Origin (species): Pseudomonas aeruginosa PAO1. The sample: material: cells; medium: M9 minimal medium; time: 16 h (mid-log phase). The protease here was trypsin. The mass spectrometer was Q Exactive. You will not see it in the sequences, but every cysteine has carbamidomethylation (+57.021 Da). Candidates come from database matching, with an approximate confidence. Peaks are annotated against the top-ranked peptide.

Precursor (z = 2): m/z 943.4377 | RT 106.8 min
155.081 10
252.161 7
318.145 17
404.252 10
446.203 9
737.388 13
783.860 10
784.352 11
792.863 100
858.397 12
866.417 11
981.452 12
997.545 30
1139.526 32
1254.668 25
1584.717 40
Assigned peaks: {"404.252": "y3+ +KEK", "737.388": "y6+ +FAD", "866.417": "y7+ +E", "981.452": "y8+ +D", "1139.526": "y10+ +SA", "1584.717": "y14+", "792.863": "y14++", "858.397": "y15++ +M", "783.860": "y14-H2O++", "784.352": "y14-NH3++", "155.081": "internal PG", "318.145": "internal PGY", "446.203": "internal PGYQ"}
Likeliest peptide: GLMPGYQSADEFADKEK [fairly confident]
Formula: C82H124N20O29S; Bonds covered: 7 of 16; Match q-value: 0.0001; Protein: Cbb3-type cytochrome c oxidase subunit (ccoP1, Q9I3G5); Measured neutral mass: 1884.861 Da